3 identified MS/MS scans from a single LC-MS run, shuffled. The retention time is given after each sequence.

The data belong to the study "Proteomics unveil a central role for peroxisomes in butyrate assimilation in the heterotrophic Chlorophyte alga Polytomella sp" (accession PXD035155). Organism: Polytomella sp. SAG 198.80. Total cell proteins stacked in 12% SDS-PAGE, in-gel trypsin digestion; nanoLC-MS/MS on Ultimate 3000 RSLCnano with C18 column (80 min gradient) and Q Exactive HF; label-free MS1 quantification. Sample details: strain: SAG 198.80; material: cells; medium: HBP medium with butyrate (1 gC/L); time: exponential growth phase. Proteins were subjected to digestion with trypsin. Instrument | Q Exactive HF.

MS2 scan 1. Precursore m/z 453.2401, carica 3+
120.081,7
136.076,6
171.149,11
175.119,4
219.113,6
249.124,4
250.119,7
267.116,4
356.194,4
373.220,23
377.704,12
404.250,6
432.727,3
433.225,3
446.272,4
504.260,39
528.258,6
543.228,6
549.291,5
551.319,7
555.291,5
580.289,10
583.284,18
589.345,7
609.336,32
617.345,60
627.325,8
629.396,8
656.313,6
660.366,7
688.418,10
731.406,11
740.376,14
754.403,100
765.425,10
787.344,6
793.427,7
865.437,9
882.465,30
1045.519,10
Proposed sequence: VVNYQHLMPTR
Match confidence: 99%
Fragment matches: imm. Y at 136.076 | a2 at 171.149 | y1 at 175.119 | y3-NH3 at 356.194 | y3 at 373.220 | y6 2+ at 377.704 | y7-H2O 2+ at 432.727 | y7-NH3 2+ at 433.225 | y4 at 504.260 | internal-NYQH at 543.228 | y9 2+ at 580.289 | y5 at 617.345 | y6 at 754.403 | y7-NH3 at 865.437 | y7 at 882.465 | y8 at 1045.519
Retention time: 18.6 min

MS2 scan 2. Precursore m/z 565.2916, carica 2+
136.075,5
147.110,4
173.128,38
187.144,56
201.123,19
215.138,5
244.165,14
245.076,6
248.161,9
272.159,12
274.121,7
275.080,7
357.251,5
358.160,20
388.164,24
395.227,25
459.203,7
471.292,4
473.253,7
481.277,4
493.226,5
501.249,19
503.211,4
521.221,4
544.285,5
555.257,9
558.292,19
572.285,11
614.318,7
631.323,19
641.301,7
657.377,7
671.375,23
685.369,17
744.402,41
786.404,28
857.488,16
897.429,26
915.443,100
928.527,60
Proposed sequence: TIEDLYFTK
Match confidence: 99%
Fragment matches: imm. Y at 136.075 | a2 at 187.144 | b2 at 215.138 | internal-ED at 245.076 | y2 at 248.161 | internal-IED at 358.160 | y3 at 395.227 | b4 at 459.203 | internal-EDLY at 521.221 | y4 at 558.292 | b5 at 572.285 | y5 at 671.375 | y6 at 786.404 | y7-H2O at 897.429 | y7 at 915.443
Probable co-eluting peptide: TVAILC[Carbamidomethyl]NIPK [z=2] - b2 at 201.123 | y2 at 244.165 | b3 at 272.159 | y3 at 357.251 | y4 at 471.292 | y5 at 631.323 | y6 at 744.402 | y7 at 857.488 | y8 at 928.527
Retention time: 30.2 min

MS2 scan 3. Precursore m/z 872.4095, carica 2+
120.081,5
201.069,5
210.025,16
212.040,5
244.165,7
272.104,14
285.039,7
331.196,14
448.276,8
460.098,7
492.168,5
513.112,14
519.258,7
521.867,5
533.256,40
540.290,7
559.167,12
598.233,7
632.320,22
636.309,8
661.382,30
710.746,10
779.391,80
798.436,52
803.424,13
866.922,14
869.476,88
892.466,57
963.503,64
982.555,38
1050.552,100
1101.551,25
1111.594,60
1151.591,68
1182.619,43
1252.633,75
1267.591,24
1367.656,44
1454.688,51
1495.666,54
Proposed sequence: MSASDTTSAIFVSDSPK
Match confidence: 99%
Fragment matches: imm. F at 120.081 | b2-H2O at 201.069 | y2 at 244.165 | b3-H2O at 272.104 | y3 at 331.196 | b5 at 492.168 | y5 at 533.256 | y6 at 632.320 | y7 at 779.391 | y8 at 892.466 | y9 at 963.503 | y10 at 1050.552 | y11 at 1151.591 | y12 at 1252.633 | y13 at 1367.656 | y14 at 1454.688
Retention time: 26.3 min